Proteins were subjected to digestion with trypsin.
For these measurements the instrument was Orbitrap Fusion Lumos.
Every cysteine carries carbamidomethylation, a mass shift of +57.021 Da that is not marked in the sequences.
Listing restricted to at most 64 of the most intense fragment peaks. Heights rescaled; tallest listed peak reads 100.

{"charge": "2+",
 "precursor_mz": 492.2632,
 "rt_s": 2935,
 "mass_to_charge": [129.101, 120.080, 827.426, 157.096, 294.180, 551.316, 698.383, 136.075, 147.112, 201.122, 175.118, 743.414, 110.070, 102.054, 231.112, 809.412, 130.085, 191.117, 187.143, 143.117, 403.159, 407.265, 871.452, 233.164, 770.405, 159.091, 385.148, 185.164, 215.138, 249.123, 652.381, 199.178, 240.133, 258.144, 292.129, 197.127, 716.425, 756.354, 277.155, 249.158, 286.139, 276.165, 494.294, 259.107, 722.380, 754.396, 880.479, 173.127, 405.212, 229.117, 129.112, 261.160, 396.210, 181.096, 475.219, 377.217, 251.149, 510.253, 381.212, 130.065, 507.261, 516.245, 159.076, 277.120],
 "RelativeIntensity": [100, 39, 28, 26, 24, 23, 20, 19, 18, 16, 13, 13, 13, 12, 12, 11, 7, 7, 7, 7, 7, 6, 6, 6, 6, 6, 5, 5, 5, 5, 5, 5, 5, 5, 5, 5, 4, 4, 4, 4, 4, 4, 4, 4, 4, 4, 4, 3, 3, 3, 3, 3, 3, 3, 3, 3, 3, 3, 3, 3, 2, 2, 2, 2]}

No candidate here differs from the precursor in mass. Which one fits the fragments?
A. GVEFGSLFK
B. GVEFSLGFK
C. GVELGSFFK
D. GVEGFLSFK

GVEFGSLFK, choice A.

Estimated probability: 0.99
Explained peaks: 102.054 -> immonium E | 120.080 -> immonium F | 129.101 -> a2 | 130.085 -> y1-NH3 | 147.112 -> y1 | 157.096 -> b2 | 173.127 -> SL-CO internal | 201.122 -> SL internal | 229.117 -> VE internal | 233.164 -> LF-CO internal | 258.144 -> a3 | 261.160 -> LF internal | 276.165 -> y5 2+ | 277.155 -> y2-NH3 | 286.139 -> b3 | 292.129 -> FGS internal | 294.180 -> y2 | 405.212 -> y7-H2O 2+ | 407.265 -> y3 | 494.294 -> y4 | 551.316 -> y5 | 698.383 -> y6 | 809.412 -> y7-H2O | 827.426 -> y7